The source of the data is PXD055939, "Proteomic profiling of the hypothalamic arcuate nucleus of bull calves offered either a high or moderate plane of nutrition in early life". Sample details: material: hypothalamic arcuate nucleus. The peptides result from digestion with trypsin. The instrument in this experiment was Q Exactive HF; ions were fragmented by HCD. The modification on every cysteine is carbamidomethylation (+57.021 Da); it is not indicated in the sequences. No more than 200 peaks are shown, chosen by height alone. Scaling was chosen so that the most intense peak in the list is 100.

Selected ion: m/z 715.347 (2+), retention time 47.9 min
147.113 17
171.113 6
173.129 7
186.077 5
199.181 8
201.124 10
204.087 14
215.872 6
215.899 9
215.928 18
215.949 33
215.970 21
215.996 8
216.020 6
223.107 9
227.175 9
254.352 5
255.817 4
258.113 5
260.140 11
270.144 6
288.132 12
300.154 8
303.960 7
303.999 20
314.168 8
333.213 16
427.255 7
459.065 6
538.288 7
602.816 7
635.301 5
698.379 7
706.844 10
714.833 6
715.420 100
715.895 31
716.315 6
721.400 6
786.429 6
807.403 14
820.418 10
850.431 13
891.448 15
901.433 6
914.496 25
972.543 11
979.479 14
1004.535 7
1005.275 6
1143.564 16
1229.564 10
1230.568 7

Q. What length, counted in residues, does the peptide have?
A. 12 residues in total.

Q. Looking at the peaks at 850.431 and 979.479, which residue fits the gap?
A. Peak-to-peak difference 129.048; matches glutamate (E), residue mass 129.043.

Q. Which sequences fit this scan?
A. LSSYEEM[Oxidation]LQSVK
Confidence: 99%

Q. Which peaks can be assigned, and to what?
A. 147.113 is y1 | 173.129 is a2 | 201.124 is b2 | 270.144 is b3-H2O | 333.213 is y3 | 706.844 is precursor-NH3^2 | 721.400 is y6 | 850.431 is y7 | 979.479 is y8 | 1229.564 is y10 | 1230.568 is y10 13C

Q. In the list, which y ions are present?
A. y1, y3, y6, y7, y8 and y10.

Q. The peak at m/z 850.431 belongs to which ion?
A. Peak at m/z 850.431, assigned y7: the last 7 residues (EMLQSVK), charge 1+.

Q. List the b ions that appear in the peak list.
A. b2.